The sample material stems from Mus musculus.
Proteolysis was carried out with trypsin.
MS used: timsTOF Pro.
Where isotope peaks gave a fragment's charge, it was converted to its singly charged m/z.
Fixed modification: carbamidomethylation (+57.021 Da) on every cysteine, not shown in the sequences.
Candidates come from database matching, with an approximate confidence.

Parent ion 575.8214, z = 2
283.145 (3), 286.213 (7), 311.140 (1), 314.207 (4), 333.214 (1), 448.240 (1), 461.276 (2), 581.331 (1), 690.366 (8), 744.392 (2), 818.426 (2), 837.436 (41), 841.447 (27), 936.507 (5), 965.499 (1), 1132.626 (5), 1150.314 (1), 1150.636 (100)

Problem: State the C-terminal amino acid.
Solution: Lysine, K.

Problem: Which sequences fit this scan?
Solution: K(hib)VFIEDVSK
Match confidence: 90%

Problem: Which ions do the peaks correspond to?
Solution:
  286.21 a2
  314.21 b2
  333.21 y3
  448.24 y4
  461.28 b3
  690.37 y6
  818.43 b6
  837.44 y7
  936.51 y8
  1150.64 precursor

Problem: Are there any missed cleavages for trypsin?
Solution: The peptide contains none.

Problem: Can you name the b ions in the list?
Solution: b2, b3 and b6.

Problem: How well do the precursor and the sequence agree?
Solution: m/z (calc) = 575.8213; error = +0.1 ppm.

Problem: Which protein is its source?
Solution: Argininosuccinate synthase (Ass1, P16460), residues 58 to 66.